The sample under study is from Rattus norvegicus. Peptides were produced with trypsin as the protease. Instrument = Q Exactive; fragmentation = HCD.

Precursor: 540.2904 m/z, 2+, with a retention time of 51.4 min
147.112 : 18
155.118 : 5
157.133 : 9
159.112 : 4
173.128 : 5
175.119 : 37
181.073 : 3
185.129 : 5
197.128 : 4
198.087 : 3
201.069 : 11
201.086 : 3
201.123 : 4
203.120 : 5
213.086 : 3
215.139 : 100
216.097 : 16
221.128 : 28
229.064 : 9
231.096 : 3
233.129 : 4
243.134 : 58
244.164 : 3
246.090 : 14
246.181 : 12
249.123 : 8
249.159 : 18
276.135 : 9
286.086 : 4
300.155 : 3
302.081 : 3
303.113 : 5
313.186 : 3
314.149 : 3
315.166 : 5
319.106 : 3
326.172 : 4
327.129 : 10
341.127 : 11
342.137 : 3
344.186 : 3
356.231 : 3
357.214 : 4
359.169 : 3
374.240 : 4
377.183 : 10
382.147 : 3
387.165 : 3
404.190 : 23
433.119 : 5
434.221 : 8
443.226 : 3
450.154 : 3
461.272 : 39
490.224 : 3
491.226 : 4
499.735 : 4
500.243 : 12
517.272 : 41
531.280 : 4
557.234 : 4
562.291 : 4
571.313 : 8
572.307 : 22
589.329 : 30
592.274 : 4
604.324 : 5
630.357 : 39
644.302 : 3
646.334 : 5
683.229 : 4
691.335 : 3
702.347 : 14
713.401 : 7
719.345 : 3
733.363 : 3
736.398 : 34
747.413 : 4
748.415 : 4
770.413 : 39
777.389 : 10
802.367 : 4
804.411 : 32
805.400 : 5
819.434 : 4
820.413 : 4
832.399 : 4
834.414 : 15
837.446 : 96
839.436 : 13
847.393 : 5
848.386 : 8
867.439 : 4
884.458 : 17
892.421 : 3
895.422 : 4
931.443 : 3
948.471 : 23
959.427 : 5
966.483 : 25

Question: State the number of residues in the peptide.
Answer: The peptide is 9 residues long.

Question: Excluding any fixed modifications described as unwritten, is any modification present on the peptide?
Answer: No, nothing to report.

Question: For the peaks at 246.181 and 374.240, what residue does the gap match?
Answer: The difference is 128.059, which corresponds to glutamine (Q), residue mass 128.059.

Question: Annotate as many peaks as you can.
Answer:
ion	m/z
y1	147.112
QS-18 internal	198.087
ET-18 internal	213.086
a2	215.139
QS internal	216.097
TF-28 internal	221.128
ET internal	231.096
b2	243.134
y2	246.181
TF internal	249.123
FQ internal	276.135
SQV internal	315.166
b3-18	326.172
y3-18	356.231
y3-17	357.214
TFQ-18 internal	359.169
y3	374.240
TFQ internal	377.183
QSQV internal	443.226
y4	461.272
FQSQ internal	491.226
prec-18^2	531.280
y5-17	572.307
y5	589.329
y6	736.398
y7-18	819.434
y7-17	820.413
y7	837.446
y8-18	948.471
y8	966.483

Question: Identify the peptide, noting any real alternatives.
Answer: LETFQSQVK
Estimated confidence: 99%

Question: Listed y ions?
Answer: y1, y2, y3, y4, y5, y6, y7 and y8.

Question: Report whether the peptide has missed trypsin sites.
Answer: None were missed.

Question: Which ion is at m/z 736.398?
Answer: m/z 736.398 is y6: the last 6 residues (FQSQVK), charge 1+.